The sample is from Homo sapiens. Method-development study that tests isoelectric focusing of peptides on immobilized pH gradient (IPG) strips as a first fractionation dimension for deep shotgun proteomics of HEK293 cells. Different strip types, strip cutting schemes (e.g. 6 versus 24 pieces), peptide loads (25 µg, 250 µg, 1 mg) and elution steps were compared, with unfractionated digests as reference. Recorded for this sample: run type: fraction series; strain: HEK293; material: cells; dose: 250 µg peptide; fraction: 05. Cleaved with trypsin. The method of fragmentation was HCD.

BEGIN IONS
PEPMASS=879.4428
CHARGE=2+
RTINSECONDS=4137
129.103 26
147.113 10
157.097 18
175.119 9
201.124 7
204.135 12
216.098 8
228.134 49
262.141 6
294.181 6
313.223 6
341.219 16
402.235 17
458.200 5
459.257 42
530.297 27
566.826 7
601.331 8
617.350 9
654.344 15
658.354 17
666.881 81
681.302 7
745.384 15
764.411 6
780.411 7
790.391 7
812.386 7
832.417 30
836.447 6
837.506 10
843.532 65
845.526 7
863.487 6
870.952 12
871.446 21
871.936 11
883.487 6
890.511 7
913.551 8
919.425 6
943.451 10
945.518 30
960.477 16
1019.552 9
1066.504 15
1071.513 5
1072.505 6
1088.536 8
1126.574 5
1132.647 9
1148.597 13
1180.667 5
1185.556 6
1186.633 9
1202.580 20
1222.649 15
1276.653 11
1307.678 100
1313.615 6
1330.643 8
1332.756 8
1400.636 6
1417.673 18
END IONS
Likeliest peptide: [+43.0058]-LALSQNQQSSGAAGPTGK
Estimated confidence: confident, 99%
Mods: carbamylation on the N-terminus; Chemical formula: C71H120N24O28; Matched intensity: 42%; Protein: Luc7-like protein 3 (LUC7L3, O95232); Position in protein: 107-124; Protein's organism: Homo sapiens; Order not shown by the fragments: P15-T16
Fragment assignments: 147.113 = y1, 204.135 = y2, 402.235 = y4, 459.257 = y5, 530.297 = y6, 601.331 = y7, 658.354 = y8, 745.384 = y9, 832.417 = y10, 960.477 = y11, 1088.536 = y12, 1202.580 = y13, 1330.643 = y14, 1417.673 = y15, 157.097 = b1, 228.134 = b2, 341.219 = b3, 943.451 = y11-NH3, 1071.513 = y12-NH3, 1185.556 = y13-NH3, 1313.615 = y14-NH3, 1400.636 = y15-NH3, 129.103 = a1, 313.223 = a3, 201.124 = internal-LS, 216.098 = internal-SQ, 458.200 = internal-SQNQ